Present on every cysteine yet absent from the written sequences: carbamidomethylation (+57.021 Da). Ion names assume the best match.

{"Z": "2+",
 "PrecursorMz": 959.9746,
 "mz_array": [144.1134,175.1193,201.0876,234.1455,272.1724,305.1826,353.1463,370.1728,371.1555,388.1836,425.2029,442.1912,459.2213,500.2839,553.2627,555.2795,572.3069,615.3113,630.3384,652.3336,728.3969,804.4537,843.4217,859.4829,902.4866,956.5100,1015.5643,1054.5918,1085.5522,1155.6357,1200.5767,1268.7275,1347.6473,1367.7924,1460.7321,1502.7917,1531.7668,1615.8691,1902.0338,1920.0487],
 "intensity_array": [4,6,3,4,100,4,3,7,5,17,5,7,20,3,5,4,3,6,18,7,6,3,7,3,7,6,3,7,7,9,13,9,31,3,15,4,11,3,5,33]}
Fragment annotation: 175.1193 (y1 +R) | 272.1724 (y2 +P) | 500.2839 (y4 +ID) | 615.3113 (y5 +D) | 728.3969 (y6 +I) | 843.4217 (y7 +D) | 956.5100 (y8 +L) | 1085.5522 (y9 +E) | 1200.5767 (y10 +D) | 1347.6473 (y11 +F) | 1460.7321 (y12 +I) | 1531.7668 (y13 +A) | 388.1836 (b3 +DTK[+43.0058]) | 459.2213 (b4 +A) | 572.3069 (b5 +I) | 370.1728 (b3-H2O) | 371.1555 (b3-NH3) | 442.1912 (b4-NH3) | 555.2795 (b5-NH3)
Interpretation: DTK[+43.0058]AIFDELDIDIDPR
Estimated probability: 0.85
Other possibilities: [+43.0058]-DTKAIFDELDIDIDPR, 0.05
Modified residues: carbamylation on K3
Error: +1.4 ppm
Matched intensity: 66%
Bonds covered: 12 of 15

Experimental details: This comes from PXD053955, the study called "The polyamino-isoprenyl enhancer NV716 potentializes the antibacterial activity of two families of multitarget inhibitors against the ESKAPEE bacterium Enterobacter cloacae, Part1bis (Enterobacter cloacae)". Organism of origin: Enterobacter cloacae. The study tests whether the membrane-permeabilizing enhancer NV716 lets oxadiazolone (OX) and cyclipostin/cyclophostin (CyC) inhibitors act on Enterobacter cloacae. It identifies their protein targets by click-chemistry activity-based protein profiling. Cultures were treated with alkyne probes iBPyneOX or CyC32yne plus NV716, or DMSO plus NV716 as the control. Biotin-clicked proteins were enriched on streptavidin and compared by label-free quantification. The sample: strain: ATCC 23355; material: cell lysate; extract: streptavidin enrichment of click-labelled proteins. The peptides come from proteins digested with trypsin. Source instrument: Q Exactive Plus. Multiply charged fragments may be listed at their singly charged m/z, since the data were charge-deconvoluted.